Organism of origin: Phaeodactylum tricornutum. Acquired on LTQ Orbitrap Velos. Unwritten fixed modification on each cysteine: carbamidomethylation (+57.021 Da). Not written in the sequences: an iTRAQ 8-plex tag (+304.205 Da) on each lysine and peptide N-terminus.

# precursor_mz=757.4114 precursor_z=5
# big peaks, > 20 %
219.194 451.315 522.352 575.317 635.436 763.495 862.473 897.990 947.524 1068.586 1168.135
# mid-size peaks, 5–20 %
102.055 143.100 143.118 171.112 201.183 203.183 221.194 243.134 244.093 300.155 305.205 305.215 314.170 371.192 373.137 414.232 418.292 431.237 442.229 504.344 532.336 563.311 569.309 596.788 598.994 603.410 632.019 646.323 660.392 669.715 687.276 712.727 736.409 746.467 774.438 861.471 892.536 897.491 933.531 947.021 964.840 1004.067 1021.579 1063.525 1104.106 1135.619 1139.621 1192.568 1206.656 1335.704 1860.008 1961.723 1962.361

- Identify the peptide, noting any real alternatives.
  1. LGGQGGSSDEVKAVIEAAGLEANEEQLAK (confident)

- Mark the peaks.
  y1 = 451.32 | y2 = 522.35 | y3 = 635.44 | y4 = 763.50 | y5 = 892.54 | y6 = 1021.58 | y7 = 1135.62 | y8 = 1206.66 | y9 = 1335.70 | b1 = 418.29 | b3 = 532.34 | b4 = 660.39 | b6 = 774.44 | b7 = 861.47 | b9 = 1063.53 | b10 = 1192.57 | b12++ = 862.47 | b13++ = 897.99 | b14++ = 947.52 | b15++ = 1004.07 | b16++ = 1068.59 | b17++ = 1104.11 | b18++ = 1139.62 | b19++ = 1168.14 | y4-NH3 = 746.47 | a3 = 504.34 | int AV-CO = 143.12 | int AV = 171.11 | int IE = 243.13 | int NE = 244.09 | int GLE = 300.16 | int IEA = 314.17 | int EQL = 371.19 | int NEE = 373.14 | int EQLA = 442.23 | int VKA = 603.41 | imm(E) = 102.06 | tag ion = 305.22

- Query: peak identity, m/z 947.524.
  That's b14++ at m/z 947.524, in other words the first 14 residues (LGGQGGSSDEVKAV), charge 2+.

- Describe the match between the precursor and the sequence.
  The theoretical m/z is 757.4166, which gives an error of -6.9 ppm.

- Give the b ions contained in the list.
  b1, b3, b4, b6, b7, b9, b10, b12, b13, b14, b15, b16, b17, b18 and b19.